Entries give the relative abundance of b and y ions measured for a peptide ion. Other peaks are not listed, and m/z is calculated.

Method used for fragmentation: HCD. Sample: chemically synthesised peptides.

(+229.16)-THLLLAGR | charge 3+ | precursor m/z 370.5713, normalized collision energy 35
175.1190	19	y(1)
232.1404	6	y(2)
234.6420	18	b(2) 2+
291.1841	5	b(3) 2+
303.1775	27	y(3)
331.2179	34	b(1)
347.7261	1	b(4) 2+
416.2616	57	y(4)
468.2768	100	b(2)
529.3456	38	y(5)
581.3608	14	b(3)
642.4297	5	y(6)
694.4449	1	b(4)

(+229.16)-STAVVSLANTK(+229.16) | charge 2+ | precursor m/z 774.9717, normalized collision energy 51
317.2022	35	b(1)
376.2757	15	y(1)
418.2499	62	b(2)
477.3234	10	y(2)
489.2870	100	b(3)
588.3555	58	b(4)
591.3663	6	y(3)
662.4034	4	y(4)
687.4238	20	b(5)
774.4559	12	b(6)
775.4875	3	y(5)
862.5195	2	y(6)
887.5400	1	b(7)

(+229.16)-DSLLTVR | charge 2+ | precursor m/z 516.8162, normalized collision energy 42
175.1190	100	y(1)
274.1874	10	y(2)
345.1971	26	b(1)
375.2350	7	y(3)
432.2292	43	b(2)
488.3191	6	y(4)
545.3132	85	b(3)
601.4032	5	y(5)
658.3973	53	b(4)
688.4352	45	y(6)
759.4450	22	b(5)

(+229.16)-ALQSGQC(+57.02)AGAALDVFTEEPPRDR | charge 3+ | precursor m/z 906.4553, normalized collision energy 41
175.1190	75	y(1)
290.1459	8	y(2)
301.2073	68	b(1)
320.6799	96	y(5) 2+
385.2012	5	y(6) 2+
414.2914	46	b(2)
500.2463	5	y(8) 2+
542.3500	71	b(3)
573.7805	8	y(9) 2+
623.3148	100	y(10) 2+
629.3820	40	b(4)
640.3525	42	y(5)
686.4034	31	b(5)
814.4620	71	b(6)
974.4927	24	b(7)
1045.5298	20	b(8)
1102.5513	20	b(9)
1146.5538	7	y(9)
1173.5884	16	b(10)
1244.6255	20	b(11)
1245.6222	8	y(10)
1272.1235	7	b(22) 2+
1472.7365	6	b(13)
1473.7333	8	y(12)

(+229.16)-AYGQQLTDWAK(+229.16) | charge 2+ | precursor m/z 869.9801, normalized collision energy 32
301.2073	43	b(1)
376.2757	49	y(1)
447.3128	30	y(2)
464.2707	29	b(2)
521.2921	15	b(3)
633.3922	100	y(3)
649.3507	24	b(4)
748.4191	21	y(4)
777.4092	33	b(5)
849.4668	33	y(5)
890.4933	24	b(6)
962.5508	21	y(6)
991.5410	13	b(7)
1090.6094	13	y(7)
1106.5680	81	b(8)
1218.6680	5	y(8)
1275.6895	20	y(9)
1292.6472	13	b(9)
1363.6843	14	b(10)
1438.7528	19	y(10)

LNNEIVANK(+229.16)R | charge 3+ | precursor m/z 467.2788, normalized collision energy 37
175.1190	33	y(1)
228.1343	23	b(2)
323.7135	6	y(3) 2+
342.1772	3	b(3)
359.2321	32	y(4) 2+
408.7663	87	y(5) 2+
465.3083	81	y(6) 2+
471.2198	3	b(4)
529.8296	46	y(7) 2+
586.8511	100	y(8) 2+
643.8726	63	y(9) 2+
646.4198	3	y(3)
717.4569	12	y(4)
816.5253	16	y(5)
929.6094	5	y(6)
1058.6520	2	y(7)

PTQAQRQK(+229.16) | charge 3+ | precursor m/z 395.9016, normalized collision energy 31
199.1077	4	b(2)
376.2757	4	y(1)
394.7506	3	y(4) 2+
430.2692	18	y(5) 2+
494.2985	47	y(6) 2+
504.3343	3	y(2)
544.8223	100	y(7) 2+

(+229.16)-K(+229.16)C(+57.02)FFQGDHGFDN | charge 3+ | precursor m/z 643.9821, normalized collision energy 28
133.0608	8	y(1)
248.0877	18	y(2)
294.2177	5	b(1) 2+
374.2330	3	b(2) 2+
395.1561	8	y(3)
447.7672	5	b(3) 2+
452.1776	8	y(4)
521.3015	8	b(4) 2+
585.3307	13	b(5) 2+
589.2365	11	y(5)
613.8414	8	b(6) 2+
671.3549	100	b(7) 2+
739.8844	39	b(8) 2+
768.3951	18	b(9) 2+
841.9293	3	b(10) 2+
899.4428	3	b(11) 2+

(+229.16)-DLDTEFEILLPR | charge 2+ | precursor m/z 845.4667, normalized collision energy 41
175.1190	100	y(1)
272.1717	21	y(2)
345.1971	36	b(1)
458.2812	6	b(2)
498.3398	6	y(4)
573.3082	33	b(3)
611.4239	18	y(5)
674.3558	7	b(4)
803.3984	31	b(5)
887.5349	16	y(7)
950.4669	16	b(6)
1079.5094	40	b(7)
1117.6252	17	y(9)
1192.5935	13	b(8)
1345.7362	11	y(11)

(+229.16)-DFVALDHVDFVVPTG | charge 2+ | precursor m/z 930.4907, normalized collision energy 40
177.0870	7	y(2)
274.1397	20	y(3)
345.1971	15	b(1)
373.2082	2	y(4)
492.2656	20	b(2)
514.2742	56	b(7) 2+
563.8083	9	b(8) 2+
591.3340	30	b(3)
621.3218	85	b(9) 2+
662.3711	41	b(4)
694.8560	2	b(10) 2+
775.4551	18	b(5)
890.4821	100	b(6)
1027.5410	4	b(7)
1241.6364	3	b(9)